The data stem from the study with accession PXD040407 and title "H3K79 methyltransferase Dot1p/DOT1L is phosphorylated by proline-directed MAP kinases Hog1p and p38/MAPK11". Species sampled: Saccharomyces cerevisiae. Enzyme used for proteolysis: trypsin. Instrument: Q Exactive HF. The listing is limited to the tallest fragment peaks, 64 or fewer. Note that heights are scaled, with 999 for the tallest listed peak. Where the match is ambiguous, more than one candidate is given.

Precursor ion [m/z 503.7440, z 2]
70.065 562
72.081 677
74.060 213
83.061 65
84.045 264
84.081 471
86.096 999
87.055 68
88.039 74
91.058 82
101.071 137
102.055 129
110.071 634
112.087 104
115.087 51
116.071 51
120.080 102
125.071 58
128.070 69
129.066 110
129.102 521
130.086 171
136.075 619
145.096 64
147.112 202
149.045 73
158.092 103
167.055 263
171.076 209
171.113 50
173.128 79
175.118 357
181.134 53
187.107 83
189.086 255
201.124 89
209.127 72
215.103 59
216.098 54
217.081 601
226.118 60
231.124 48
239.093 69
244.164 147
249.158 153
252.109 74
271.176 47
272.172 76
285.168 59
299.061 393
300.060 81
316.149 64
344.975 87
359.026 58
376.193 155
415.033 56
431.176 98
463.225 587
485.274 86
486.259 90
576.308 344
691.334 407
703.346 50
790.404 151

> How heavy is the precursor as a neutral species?
1005.473 Da, calculated as (m/z − 1.00728) × 2.

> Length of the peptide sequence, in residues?
10 amino acid residues.

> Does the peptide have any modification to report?
Nope.

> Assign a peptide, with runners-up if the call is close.
TDVDISGSGR [very strong, 99%]

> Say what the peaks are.
- immonium V, 72.081
- a1, 74.060
- immonium L/I, 86.096
- immonium D, 88.039
- immonium R-NH3, 112.087
- y1-NH3, 158.092
- internal IS-CO, 173.128
- y1, 175.118
- internal DV-CO, 187.107
- a2, 189.086
- internal IS, 201.124
- internal DV, 215.103
- b2, 217.081
- b3, 316.149
- y4, 376.193
- b4, 431.176
- y5, 463.225
- y6, 576.308
- y7, 691.334
- y8, 790.404

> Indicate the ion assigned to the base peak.
Ion immonium L/I is the peak at m/z 86.096: the immonium ion of leucine or isoleucine.

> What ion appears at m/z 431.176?
m/z: 431.176 | Ion: b4 | Description: the first 4 residues (TDVD), charge 1+